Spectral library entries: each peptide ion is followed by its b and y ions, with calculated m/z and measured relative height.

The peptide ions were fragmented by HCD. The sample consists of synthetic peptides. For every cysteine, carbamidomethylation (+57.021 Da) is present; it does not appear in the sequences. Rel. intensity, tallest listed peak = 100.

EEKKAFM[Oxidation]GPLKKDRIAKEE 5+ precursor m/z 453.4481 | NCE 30
<peaks>
[148.060,26] y1,
[259.092,20] b2,
[277.103,4] y2,
[330.186,6] y8+++,
[372.884,12] y9+++,
[373.214,16] y6++,
[430.727,20] y7++,
[442.930,8] y11+++,
[461.937,22] y12+++,
[494.775,100] y8++,
[510.948,28] y13+++,
[558.822,52] y9++,
[559.971,22] y14+++,
[583.650,12] y15+++,
[589.319,6] y5,
[615.364,18] y10++,
[620.345,8] b16+++,
[626.349,10] y16+++,
[663.891,8] y11++,
[692.401,18] y12++,
[988.542,4] y8
</peaks>

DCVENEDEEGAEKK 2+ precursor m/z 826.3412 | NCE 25
<peaks>
[147.113,14] y1,
[275.208,29] y2,
[276.065,100] b2,
[375.133,46] b3,
[504.176,26] b4,
[532.309,21] y5,
[639.278,23] y11++,
[688.812,25] y12++,
[768.828,52] y13++,
[790.394,42] y7,
[905.421,42] y8,
[1034.464,21] y9,
[1148.507,45] y10,
[1277.549,58] y11,
[1376.618,35] y12
</peaks>

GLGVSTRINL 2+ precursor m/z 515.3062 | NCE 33
<peaks>
[171.113,16] b2,
[228.134,25] b3,
[327.203,3] b4,
[515.330,13] y4,
[616.378,17] y5,
[703.410,100] y6,
[802.478,8] y7,
[859.500,52] y8
</peaks>

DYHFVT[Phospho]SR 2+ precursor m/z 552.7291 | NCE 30
<peaks>
[175.119,14] y1,
[262.151,37] y2,
[279.098,4] b2,
[413.684,32] y6++,
[416.156,100] b3,
[542.233,4] y4,
[563.225,23] b4,
[662.293,10] b5,
[689.302,23] y5,
[826.361,6] y6
</peaks>

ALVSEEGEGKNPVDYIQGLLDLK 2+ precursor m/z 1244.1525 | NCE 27
<peaks>
[147.113,9] y1,
[185.128,12] b2,
[260.197,95] y2,
[284.197,10] b3,
[371.229,5] b4,
[375.224,38] y3,
[488.308,42] y4,
[500.271,6] b5,
[601.392,10] y5,
[629.314,14] b6,
[658.413,53] y6,
[686.336,7] b7,
[713.346,6] b14++,
[786.472,34] y7,
[794.878,9] b15++,
[815.378,26] b8,
[836.967,3] y15++,
[851.420,5] b16++,
[872.400,12] b9,
[899.556,20] y8,
[915.449,8] b17++,
[929.999,14] y17++,
[943.960,19] b18++,
[994.520,15] y18++,
[1000.495,53] b10,
[1057.044,5] b20++,
[1059.042,8] y19++,
[1062.619,87] y9,
[1102.558,33] y20++,
[1114.537,100] b11,
[1152.092,14] y21++,
[1171.100,3] b22++,
[1177.646,24] y10,
[1310.659,20] b13,
[1373.767,72] y12,
[1425.686,56] b14,
[1487.810,46] y13,
[1588.749,10] b15,
[1615.905,3] y14,
[1672.927,24] y15,
[1701.833,17] b16,
[1829.892,12] b17,
[1858.991,15] y17,
[1988.033,3] y18
</peaks>